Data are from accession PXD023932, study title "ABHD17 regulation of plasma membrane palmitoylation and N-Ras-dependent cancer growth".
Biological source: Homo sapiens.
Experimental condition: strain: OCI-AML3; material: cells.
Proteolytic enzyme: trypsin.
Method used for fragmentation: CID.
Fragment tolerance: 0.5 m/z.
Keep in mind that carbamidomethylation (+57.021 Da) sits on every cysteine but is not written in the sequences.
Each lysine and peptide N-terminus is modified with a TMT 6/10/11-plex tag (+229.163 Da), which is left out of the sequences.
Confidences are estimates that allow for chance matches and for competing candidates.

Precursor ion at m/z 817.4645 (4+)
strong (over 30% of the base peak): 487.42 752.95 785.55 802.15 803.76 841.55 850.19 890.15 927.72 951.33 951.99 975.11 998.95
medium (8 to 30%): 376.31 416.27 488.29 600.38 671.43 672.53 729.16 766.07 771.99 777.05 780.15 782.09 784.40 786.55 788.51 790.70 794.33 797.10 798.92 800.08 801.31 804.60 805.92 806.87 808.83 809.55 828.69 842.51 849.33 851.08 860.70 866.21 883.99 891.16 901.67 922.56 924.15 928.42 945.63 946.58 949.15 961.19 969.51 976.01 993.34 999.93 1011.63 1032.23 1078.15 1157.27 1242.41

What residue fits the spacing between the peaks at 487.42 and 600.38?
Spacing 112.96 -> leucine or isoleucine (L/I), residue mass 113.08.

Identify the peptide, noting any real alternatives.
DGTLKPGDTIIEPTSGNTGIGLALAAAVR
Confidence in the match: 99%

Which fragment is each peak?
416.27 y4; 487.42 y5; 488.29 y5 13C; 600.38 y6; 671.43 y7; 729.16 b10++; 784.40 y8; 841.55 y9; 842.51 y9 13C; 949.15 b14++; 975.11 y28+++; 1011.63 y11; 1078.15 b17++; 1157.27 b19++; 1242.41 b21++